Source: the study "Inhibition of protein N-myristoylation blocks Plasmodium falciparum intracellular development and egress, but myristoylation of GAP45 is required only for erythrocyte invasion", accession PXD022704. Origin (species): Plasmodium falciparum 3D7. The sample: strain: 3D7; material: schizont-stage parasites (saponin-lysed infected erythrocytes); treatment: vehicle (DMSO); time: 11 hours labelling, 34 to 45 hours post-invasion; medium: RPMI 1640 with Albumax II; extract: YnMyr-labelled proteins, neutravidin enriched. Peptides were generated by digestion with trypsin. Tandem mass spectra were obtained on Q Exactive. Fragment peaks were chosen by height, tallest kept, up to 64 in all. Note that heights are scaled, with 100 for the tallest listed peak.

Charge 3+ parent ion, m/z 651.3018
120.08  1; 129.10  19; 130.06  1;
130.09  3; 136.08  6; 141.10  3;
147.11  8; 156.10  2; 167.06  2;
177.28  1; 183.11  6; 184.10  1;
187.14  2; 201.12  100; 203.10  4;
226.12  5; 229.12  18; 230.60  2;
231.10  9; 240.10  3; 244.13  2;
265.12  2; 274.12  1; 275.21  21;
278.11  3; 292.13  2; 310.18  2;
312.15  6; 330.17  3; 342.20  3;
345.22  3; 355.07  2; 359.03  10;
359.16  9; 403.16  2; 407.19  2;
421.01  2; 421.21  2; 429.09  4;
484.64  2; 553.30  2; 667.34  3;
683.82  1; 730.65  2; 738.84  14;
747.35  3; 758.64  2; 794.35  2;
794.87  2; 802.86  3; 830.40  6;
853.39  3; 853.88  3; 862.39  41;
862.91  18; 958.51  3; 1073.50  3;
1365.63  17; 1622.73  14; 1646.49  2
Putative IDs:
#1 DLTEQYEDKYNYDKK: 99%
Chemical formula: C86H126N20O32
Mass error: -0.6 ppm
Cleavages seen: 9 of 14
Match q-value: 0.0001
Neutral mass: 1950.884 Da
Residues the ladder does not order: D1-L2, Y6-K9, Y12-D13
Fragment matches:
129.10  y1-H2O
130.09  y1-NH3
136.08  immonium Y
147.11  y1
201.12  a2
203.10  int. TE-CO
229.12  b2
231.10  int. TE
244.13  int. DK
275.21  y2
278.11  int. YN
292.13  int. QY
312.15  b3-H2O
330.17  b3
359.16  int. TEQ
407.19  y6-NH3^2
553.30  y4
667.34  y5
738.84  y11-NH3^2
747.35  y11^2
802.86  y12-H2O^2
830.40  y6
853.39  y13-H2O^2
853.88  y13-NH3^2
862.39  y13^2
1365.63  y10
1622.73  y12